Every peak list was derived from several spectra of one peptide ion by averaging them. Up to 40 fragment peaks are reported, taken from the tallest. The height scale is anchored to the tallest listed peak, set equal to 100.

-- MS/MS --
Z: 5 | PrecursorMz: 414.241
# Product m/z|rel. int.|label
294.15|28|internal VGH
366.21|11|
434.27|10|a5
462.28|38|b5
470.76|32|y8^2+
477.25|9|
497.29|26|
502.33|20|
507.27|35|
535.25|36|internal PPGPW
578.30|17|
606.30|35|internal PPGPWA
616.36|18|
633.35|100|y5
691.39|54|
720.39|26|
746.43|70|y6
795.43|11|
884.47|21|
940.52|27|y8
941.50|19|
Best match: LPPGPWALPVVGHLHHLAR
Conf.: 0.60
Not ruled out: another sequence or form, probability 0.40

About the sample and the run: Species: Zea mays. MS2 fragmentation method: CID.